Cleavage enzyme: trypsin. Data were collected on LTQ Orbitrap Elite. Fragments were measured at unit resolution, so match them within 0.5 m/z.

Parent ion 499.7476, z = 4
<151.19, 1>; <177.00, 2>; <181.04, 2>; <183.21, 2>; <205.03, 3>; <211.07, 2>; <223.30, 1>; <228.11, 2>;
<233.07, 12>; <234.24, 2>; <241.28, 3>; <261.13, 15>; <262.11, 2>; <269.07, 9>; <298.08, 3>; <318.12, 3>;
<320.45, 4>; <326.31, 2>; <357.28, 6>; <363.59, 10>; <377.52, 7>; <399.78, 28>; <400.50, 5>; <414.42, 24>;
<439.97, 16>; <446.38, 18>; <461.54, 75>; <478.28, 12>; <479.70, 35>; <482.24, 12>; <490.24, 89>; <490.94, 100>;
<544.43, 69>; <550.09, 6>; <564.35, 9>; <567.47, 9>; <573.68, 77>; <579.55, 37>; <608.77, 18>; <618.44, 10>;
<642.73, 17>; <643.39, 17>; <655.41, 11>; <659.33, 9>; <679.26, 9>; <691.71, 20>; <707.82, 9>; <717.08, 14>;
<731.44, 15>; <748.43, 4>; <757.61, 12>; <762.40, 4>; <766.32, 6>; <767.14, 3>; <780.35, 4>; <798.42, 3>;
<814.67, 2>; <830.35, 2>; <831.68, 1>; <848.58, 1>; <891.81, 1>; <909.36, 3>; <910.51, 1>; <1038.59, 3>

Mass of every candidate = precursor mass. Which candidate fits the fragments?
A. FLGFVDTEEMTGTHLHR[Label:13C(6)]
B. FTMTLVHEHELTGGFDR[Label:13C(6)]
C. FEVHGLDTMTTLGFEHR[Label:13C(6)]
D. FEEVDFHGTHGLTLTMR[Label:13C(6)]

Choice A, FLGFVDTEEMTGTHLHR[Label:13C(6)].

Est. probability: 0.99
Interpreted peaks: 233.07 [a2 or b4²⁺] | 261.13 [b2] | 320.45 [y8³⁺] | 363.59 [y9³⁺ or y6²⁺] | 439.97 [y11³⁺] | 446.38 [b8-H2O²⁺] | 478.28 [y12³⁺] | 479.70 [y8²⁺] | 544.43 [y9²⁺] | 564.35 [b5] | 579.55 [y15³⁺] | 608.77 [y10²⁺] | 655.41 [b12-H2O²⁺] | 659.33 [y11²⁺] | 679.26 [b6] | 707.82 [y12-H2O²⁺] | 717.08 [y12²⁺] | 762.40 [b7-H2O] | 766.32 [y13²⁺] | 780.35 [b7] | 909.36 [b8] | 910.51 [b8 13C] | 1038.59 [b9]